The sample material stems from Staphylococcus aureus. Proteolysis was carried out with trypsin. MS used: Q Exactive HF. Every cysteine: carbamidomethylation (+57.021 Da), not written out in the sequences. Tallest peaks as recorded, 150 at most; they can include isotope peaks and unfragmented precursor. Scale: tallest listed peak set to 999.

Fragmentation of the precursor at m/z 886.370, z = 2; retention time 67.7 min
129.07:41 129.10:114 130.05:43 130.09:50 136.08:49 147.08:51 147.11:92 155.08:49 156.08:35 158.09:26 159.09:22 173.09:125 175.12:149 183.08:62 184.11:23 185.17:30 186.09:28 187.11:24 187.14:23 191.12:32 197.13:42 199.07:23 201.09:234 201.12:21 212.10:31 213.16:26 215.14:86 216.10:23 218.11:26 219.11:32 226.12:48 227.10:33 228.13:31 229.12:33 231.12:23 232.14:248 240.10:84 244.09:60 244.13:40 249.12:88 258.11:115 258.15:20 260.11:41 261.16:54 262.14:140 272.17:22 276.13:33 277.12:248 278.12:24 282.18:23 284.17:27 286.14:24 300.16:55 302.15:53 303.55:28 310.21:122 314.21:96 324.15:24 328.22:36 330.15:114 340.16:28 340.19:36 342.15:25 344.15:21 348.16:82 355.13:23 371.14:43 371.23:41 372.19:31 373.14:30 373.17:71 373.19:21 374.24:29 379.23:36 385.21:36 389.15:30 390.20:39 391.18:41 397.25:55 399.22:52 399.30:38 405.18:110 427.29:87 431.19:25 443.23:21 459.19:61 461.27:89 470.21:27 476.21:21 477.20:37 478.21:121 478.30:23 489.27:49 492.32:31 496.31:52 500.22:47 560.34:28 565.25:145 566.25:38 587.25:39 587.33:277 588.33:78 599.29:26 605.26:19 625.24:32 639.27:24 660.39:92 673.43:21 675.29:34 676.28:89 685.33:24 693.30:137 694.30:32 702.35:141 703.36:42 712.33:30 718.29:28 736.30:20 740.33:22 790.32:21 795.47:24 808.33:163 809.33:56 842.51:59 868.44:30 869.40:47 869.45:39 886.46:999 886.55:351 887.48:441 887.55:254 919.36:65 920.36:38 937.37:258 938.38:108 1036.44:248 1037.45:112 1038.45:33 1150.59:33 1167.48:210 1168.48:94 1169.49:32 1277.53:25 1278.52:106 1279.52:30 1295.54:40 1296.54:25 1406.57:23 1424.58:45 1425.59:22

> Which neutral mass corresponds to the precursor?
That works out to 1770.725 Da: (m/z − 1.00728) × 2.

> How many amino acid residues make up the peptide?
A total of 15 residues.

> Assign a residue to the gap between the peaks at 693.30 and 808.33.
Delta = 115.03; match: aspartate (D) (residue mass 115.03).

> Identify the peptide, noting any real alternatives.
EAFEQMVEDQSSEDK (very high)

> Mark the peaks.
937.37 = y8 | 1036.44 = y9 | 277.12 = int. FE | 201.09 = b2 | 1167.48 = y10 | 808.33 = y7 | 565.25 = y5 | 262.14 = y2 | 693.30 = y6 | 173.09 = a2 | 478.21 = y4 | 258.11 = int. EQ | 129.10 = y1-H2O | 330.15 = b3-H2O | 1037.45 = y9 isotope | 405.18 = int. FEQ | 938.38 = y8 isotope | 1278.52 = y11-NH3 | 1168.48 = y10 isotope | 147.11 = y1 | 676.28 = y6-NH3 | 249.12 = int. FE-CO | 240.10 = int. EQ-H2O | 348.16 = b3 | 373.17 = y3-H2O | 919.36 = y8-H2O | 183.08 = b2-H2O | 459.19 = b4-H2O | 244.09 = int. DQ | 809.33 = y7 isotope | 130.09 = y1-NH3 | 1424.58 = y12 | 371.14 = int. EQM-H2O | 260.11 = int. QM | 391.18 = y3 | 244.13 = y2-H2O | 1295.54 = y11 | 587.25 = b5-H2O | 920.36 = y8-H2O isotope | 566.25 = y5 isotope | 477.20 = b4 | 675.29 = y6-H2O | 229.12 = int. VE | 1038.45 = y9 2nd isotope | 219.11 = int. AF | 694.30 = y6 isotope | 1169.49 = y10 2nd isotope | 191.12 = int. AF-CO | 1279.52 = y11-NH3 isotope | 373.14 = int. EDQ | 389.15 = int. EQM | 718.29 = b6-H2O | 1277.53 = y11-H2O | 1296.54 = y11 isotope | 278.12 = int. FE isotope | 639.27 = y11-H2O++ | 216.10 = int. QS | 1406.57 = y12-H2O | 231.12 = int. MV | 355.13 = int. EDQ-H2O | 1425.59 = y12 isotope | 344.15 = int. VED | 201.12 = int. VE-CO | 476.21 = int. AFEQ | 790.32 = y7-H2O | 736.30 = b6 | 605.26 = b5

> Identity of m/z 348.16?
m/z 348.16: b3, the first 3 residues (EAF), charge 1+.

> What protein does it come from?
PTS alpha-glucoside transporter subunit IIBC (AS572_10370, A0AAP8CP30), residues 520 to 534; the same sequence is also encoded elsewhere (other genes: 9).

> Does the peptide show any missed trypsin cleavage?
Zero missed sites.